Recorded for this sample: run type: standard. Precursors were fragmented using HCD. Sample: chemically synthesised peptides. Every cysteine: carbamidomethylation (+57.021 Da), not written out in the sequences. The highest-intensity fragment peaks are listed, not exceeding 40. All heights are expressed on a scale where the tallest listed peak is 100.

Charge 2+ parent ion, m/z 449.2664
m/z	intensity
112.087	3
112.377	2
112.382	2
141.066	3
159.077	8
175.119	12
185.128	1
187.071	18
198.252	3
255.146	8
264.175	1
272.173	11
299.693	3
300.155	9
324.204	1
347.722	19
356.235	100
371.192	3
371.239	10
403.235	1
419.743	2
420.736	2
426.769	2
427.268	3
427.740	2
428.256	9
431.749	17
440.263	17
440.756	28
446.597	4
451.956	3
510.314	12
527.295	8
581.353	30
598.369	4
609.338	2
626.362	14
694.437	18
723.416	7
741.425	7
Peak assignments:
- y1 +R, 175.119
- y2 +P, 272.173
- y3 +V, 371.239
- y4++ +R, 264.175
- y5++ +A, 299.693
- y6++ +L, 356.235
- b2 +GE, 187.071
- b3 +L, 300.155
- b4 +A, 371.192
- b5 +R, 527.295
- b6 +V, 626.362
- b7 +P, 723.416
- y2-NH3, 255.146
- y4-NH3, 510.314
- y5-NH3, 581.353
- y6-NH3, 694.437
- y6-NH3++, 347.722
- b6-NH3, 609.338
- a2, 159.077
- a6, 598.369
- p-H2O++, 440.263
- p-NH3++, 440.756
- int LA, 185.128
- immonium R-NH3, 112.087
Likeliest peptide: GELARVPR (prob. 99%)
Formula: C38H68N14O11
Monoisotopic mass: 896.5192 Da
Precursor error: -1.1 ppm
Matched intensity: 84%
Cleavages seen: 6 of 7
Stretches of unproven order: G1-E2